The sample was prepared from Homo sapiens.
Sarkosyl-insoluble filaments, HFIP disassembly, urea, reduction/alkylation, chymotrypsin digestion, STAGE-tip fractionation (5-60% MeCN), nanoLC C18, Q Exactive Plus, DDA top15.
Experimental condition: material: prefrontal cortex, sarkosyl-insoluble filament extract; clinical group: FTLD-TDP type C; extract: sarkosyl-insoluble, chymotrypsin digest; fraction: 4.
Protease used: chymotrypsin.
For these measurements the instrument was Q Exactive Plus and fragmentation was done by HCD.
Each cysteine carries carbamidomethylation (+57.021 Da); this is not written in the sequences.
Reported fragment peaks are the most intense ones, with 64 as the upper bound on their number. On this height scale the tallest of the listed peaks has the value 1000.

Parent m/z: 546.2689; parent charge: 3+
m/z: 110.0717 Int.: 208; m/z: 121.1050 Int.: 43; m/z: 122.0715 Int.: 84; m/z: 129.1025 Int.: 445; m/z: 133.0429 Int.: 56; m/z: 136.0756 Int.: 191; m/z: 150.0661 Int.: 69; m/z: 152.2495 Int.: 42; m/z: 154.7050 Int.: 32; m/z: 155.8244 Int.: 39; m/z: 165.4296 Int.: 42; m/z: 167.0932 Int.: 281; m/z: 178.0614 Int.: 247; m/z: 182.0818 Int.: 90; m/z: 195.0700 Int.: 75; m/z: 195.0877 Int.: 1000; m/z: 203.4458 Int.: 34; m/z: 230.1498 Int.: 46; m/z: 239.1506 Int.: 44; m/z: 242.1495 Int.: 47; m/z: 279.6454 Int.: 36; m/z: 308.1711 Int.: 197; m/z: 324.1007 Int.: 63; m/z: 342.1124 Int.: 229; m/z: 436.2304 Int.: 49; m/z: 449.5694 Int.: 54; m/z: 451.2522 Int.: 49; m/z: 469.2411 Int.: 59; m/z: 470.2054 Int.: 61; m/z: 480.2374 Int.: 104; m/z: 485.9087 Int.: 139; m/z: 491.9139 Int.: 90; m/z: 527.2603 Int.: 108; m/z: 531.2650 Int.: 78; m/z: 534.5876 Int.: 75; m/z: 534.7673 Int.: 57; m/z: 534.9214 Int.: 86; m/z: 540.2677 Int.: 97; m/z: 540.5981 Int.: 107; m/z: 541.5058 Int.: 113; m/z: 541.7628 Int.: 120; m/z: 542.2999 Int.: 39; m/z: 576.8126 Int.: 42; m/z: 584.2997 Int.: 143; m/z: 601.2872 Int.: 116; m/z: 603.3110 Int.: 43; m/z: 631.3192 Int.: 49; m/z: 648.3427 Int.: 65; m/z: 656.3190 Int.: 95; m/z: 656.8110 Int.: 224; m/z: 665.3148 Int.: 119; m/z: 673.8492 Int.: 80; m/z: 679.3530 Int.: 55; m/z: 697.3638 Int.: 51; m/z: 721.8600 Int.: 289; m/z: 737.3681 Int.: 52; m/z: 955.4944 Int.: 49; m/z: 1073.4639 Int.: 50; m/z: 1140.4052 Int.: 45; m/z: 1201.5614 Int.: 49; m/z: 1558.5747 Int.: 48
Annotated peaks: [(182.08, "y1 +Y"), (342.11, "y2 +C"), (470.21, "y3 +K"), (697.36, "y5 +KV"), (1073.46, "y8 +DCT"), (1201.56, "y9 +K"), (601.29, "y9 2+"), (665.31, "y10 2+ +Q"), (721.86, "y11 2+ +I"), (527.26, "y12 3+ +H"), (195.09, "b2 +GH"), (308.17, "b3 +I"), (436.23, "b4 +Q"), (679.35, "b6 +KD"), (534.77, "b9 2+ +CTK"), (584.30, "b10 2+ +V"), (648.34, "b11 2+ +K"), (324.10, "y2-H2O"), (656.32, "y10-H2O 2+"), (656.81, "y10-NH3 2+"), (167.09, "a2"), (540.27, "parent-H2O 3+"), (540.60, "parent-NH3 3+"), (230.15, "int TK"), (242.15, "int IQ"), (110.07, "imm. H"), (133.04, "imm. C(cam)"), (136.08, "imm. Y")]
Candidate sequences:
#1 GHIQKDCTKVKCY (0.99)
PTMs: only the fixed ones
Mass error: -0.8 ppm
Share of listed intensity explained: 61%
Source protein: CCHC-type zinc finger nucleic acid binding protein (CNBP, P62633)
Residues: 126-138
Species: Homo sapiens
Stretches of unproven order: C7-T8